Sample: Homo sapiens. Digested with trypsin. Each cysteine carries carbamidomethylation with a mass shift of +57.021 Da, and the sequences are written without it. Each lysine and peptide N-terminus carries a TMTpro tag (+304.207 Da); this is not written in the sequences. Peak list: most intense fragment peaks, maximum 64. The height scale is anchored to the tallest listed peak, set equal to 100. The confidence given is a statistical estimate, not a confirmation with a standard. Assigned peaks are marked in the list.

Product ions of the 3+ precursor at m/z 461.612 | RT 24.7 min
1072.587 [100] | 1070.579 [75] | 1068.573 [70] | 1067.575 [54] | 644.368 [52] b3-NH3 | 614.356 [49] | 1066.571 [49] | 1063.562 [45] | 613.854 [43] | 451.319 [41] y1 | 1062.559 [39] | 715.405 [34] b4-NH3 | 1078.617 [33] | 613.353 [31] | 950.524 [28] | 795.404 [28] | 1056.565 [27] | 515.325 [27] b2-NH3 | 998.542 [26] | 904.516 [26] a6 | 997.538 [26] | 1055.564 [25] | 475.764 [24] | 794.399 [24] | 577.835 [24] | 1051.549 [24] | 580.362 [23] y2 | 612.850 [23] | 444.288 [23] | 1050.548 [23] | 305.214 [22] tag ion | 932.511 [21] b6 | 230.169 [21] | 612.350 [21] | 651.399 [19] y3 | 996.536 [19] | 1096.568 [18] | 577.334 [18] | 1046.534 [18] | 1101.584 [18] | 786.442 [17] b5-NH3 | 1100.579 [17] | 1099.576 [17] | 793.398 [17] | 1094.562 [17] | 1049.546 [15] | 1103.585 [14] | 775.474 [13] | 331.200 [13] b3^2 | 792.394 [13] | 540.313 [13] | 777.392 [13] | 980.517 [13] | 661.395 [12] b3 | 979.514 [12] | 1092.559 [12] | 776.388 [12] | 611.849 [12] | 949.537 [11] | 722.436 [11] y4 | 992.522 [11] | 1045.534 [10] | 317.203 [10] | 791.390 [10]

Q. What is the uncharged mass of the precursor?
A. From (m/z − 1.00728) × 3 we get 1381.814 Da.

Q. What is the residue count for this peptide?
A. Peptide length = 7 residues.

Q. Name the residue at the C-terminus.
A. Lysine (K).

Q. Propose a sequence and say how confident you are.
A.
  RAEAAEK, 95%

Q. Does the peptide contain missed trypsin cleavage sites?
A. The enzyme failed to cut after R1, giving a count of 1.

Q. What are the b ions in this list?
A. b3 and b6.